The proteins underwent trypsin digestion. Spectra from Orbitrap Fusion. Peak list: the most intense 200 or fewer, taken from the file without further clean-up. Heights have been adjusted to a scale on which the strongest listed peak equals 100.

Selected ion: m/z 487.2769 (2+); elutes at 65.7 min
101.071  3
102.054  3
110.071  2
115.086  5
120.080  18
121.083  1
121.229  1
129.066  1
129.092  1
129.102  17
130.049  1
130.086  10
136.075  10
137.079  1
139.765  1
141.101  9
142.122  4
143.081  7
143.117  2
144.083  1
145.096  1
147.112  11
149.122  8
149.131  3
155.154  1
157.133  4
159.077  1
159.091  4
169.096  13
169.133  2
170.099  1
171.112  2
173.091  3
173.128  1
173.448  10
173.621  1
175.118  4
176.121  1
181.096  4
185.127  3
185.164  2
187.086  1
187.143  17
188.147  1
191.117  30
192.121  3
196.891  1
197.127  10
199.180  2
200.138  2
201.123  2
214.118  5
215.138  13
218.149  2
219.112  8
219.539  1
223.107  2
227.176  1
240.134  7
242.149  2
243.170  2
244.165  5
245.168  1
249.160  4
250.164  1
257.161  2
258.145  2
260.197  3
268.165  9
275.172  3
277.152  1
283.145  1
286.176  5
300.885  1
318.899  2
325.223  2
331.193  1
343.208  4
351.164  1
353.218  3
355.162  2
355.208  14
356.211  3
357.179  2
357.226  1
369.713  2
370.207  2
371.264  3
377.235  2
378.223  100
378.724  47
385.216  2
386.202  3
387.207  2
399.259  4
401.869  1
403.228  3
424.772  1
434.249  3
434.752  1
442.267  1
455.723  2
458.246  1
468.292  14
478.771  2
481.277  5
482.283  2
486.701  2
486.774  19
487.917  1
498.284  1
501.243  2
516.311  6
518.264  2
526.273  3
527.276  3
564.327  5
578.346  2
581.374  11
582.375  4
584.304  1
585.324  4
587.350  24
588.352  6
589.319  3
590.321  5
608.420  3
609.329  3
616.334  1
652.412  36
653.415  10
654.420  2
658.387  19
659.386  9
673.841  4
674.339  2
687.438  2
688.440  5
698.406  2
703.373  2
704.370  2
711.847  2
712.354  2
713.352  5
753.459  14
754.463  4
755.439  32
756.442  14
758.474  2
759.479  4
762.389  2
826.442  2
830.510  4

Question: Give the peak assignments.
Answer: 147.11 is y1+ +K, 275.17 is y2+ +Q, 403.23 is y3+ +Q, 516.31 is y4+ +L, 587.35 is y5+ +A, 658.39 is y6+ +A, 755.44 is y7+ +P, 378.22 is y7++, 219.11 is b2+ +AF, 129.10 is y1-H2O+, 130.09 is y1-NH3+, 257.16 is y2-H2O+, 258.15 is y2-NH3+, 385.22 is y3-H2O+, 386.20 is y3-NH3+, 369.71 is y7-NH3++, 191.12 is a2+, 240.13 is internal-PAA, 353.22 is internal-PAAL, 370.21 is internal-LQQ, 481.28 is internal-PAALQ, 609.33 is internal-PAALQQ, 101.07 is immonium Q, 120.08 is immonium F, 121.08 is immonium F 13C, 192.12 is a2+ 13C, 378.72 is y7++ 13C, 387.21 is y3-NH3+ 13C, 482.28 is internal-PAALQ 13C, 588.35 is y5+ 13C, 659.39 is y6+ 13C, 756.44 is y7+ 13C

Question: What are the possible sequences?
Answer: {"AFPAALQQK": "99%"}